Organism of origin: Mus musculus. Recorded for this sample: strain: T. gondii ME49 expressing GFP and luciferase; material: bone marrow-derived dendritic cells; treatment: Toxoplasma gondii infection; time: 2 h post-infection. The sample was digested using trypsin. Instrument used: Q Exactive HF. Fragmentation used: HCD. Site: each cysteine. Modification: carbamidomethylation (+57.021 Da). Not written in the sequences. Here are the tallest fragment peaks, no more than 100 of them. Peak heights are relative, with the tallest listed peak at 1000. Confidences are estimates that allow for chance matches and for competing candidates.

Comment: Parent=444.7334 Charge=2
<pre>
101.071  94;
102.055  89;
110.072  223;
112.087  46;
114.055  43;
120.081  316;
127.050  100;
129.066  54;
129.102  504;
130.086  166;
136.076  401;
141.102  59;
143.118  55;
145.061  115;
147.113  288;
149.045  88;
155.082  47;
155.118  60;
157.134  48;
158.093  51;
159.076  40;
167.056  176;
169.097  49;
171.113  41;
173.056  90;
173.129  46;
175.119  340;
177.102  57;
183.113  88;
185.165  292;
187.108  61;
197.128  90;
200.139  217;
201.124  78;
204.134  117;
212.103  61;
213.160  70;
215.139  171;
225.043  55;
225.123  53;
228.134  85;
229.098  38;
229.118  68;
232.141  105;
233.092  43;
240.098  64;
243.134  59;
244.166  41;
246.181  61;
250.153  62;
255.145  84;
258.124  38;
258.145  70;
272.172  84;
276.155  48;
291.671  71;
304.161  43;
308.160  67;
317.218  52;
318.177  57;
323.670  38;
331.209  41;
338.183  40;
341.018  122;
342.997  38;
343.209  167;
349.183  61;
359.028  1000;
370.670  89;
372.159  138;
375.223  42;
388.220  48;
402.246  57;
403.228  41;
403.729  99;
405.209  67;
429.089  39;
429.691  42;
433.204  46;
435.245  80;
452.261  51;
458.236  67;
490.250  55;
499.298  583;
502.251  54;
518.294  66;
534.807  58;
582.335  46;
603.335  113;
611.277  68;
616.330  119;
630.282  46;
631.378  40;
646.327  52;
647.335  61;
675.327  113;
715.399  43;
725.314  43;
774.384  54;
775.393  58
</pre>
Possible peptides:
1) ELM[+15.9949]PAVGR - 99%
Modified residues: oxidation on M3; Chemical formula: C37H65N11O12S; Calculated monoisotopic mass: 887.4535 Da; Protein: Probable E3 ubiquitin-protein ligase HERC4 (Herc4, Q6PAV2); Precursor neutral mass: 887.452 Da; Order taken from the database: E1-L2
Annotated peaks: 102.06: a1, 112.09: immonium R-NH3, 158.09: y1-NH3, 175.12: y1, 215.14: a2, 225.12: b2-H2O, 232.14: y2, 243.13: b2, 250.15: y5^2+, 291.67: y6-CH4SO^2+, 323.67: y6^2+, 331.21: y3, 372.16: b3-H2O, 402.25: y4, 499.30: y5, 582.34: y6-CH4SO